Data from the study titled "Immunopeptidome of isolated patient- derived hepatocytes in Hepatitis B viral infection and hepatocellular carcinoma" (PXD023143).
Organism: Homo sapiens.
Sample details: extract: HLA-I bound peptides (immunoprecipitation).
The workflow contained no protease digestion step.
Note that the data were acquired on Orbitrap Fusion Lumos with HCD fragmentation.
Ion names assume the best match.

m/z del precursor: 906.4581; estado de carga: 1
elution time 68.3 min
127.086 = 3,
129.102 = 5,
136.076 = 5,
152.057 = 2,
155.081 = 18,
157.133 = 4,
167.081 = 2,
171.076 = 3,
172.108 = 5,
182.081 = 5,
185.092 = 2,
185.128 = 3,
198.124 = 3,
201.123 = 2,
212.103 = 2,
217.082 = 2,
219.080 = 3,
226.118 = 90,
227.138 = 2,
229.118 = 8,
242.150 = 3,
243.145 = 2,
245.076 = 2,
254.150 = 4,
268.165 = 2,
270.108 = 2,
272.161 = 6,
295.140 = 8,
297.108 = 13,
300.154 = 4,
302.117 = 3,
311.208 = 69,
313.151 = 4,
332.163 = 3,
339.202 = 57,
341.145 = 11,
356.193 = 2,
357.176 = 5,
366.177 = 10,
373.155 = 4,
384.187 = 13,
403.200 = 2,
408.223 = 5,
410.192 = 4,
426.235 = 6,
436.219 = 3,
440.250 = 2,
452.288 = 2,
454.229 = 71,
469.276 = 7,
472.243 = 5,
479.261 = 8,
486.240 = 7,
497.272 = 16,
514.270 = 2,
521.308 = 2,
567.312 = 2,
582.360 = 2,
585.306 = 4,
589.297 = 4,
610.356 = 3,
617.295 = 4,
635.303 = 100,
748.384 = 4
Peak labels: imm(Y) 136.08 | y1 182.08 | internal PGA 226.12 | internal GAI 242.15 | internal IPG 268.17 | b3 272.16 | y2 297.11 | internal AID 300.15 | internal AIPG 339.20 | internal GAID 357.18 | b5-H2O 408.22 | y3 410.19 | b5 426.24 | internal PGAID 454.23 | a6 469.28 | b6-H2O 479.26 | b6 497.27 | a7 582.36 | b7 610.36 | y6-H2O 617.30 | y6 635.30 | y7 748.38
Likeliest peptide: SAIPGAIDY
Posterior probability: 0.99
Mods: none
Calculated mass: 905.4494 Da
Cleavages seen: 6 of 8
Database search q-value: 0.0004
Protein match: Short-chain dehydrogenase/reductase 3 (DHRS3, O75911)
Taxon: Homo sapiens
Observed mass: 905.451 Da